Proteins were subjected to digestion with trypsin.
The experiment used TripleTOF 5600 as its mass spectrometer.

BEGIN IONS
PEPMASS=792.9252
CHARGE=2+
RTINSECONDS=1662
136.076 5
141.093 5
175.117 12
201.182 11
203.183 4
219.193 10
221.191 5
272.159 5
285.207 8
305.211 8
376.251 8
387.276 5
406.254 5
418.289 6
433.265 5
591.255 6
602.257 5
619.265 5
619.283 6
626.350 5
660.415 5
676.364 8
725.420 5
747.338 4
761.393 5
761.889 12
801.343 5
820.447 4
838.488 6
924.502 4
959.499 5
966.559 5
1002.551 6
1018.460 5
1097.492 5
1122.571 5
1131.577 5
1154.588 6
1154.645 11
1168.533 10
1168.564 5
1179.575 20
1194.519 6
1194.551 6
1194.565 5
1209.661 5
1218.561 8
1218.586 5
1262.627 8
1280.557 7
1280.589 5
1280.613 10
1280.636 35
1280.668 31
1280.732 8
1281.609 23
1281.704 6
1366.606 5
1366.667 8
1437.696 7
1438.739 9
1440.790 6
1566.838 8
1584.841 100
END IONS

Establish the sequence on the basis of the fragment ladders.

Precursor neutral mass is 1583.836 Da (m/z 792.9252, charge state 2+).

y ladder as read from the C-terminus, with water plus a proton (19.018) as the base:
y1 175.117: +156.099 = R
y(n) 619.283: +444.166 = an unresolved gap
y(n) 747.338: +128.055 = Q
y(n) 959.499: +212.161 = a mass that would fit L/I + V
y(n) 1122.571: +163.072 = Y
y(n) 1179.575: +57.004 = G
What remains between the final y ion and the whole peptide (MH+)? 405.27 = T with the terminal +304.21

In the b series, reading runs from the N-terminus and begins at a proton (1.007):
b1 406.254: +405.247 = T with the terminal +304.21
b3 626.350: +220.096 = a mass that would fit G + Y
b4 725.420: +99.070 = V
b5 838.488: +113.068 = L/I
b6 966.559: +128.071 = Q

Reading, N- to C-terminus: (+304.21)-TGYVLQ(444.166 Da)R (unresolved stretches are given as masses). I and L are not distinguished.

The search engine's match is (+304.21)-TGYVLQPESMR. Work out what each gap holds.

444.166 Da is PESM, whose residues add up to 444.168.
Whole peptide: calculated 1583.828 Da, measured 1583.836.

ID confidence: 99%
Peak labels: 136.076: immonium Y, 175.117: y1, 305.211: cleaved tag, 406.254: b1, 602.257: y5-NH3, 619.283: y5, 626.350: b3, 725.420: b4, 747.338: y6, 838.488: b5, 959.499: y8, 966.559: b6, 1122.571: y9, 1179.575: y10, 1262.627: b9-NH3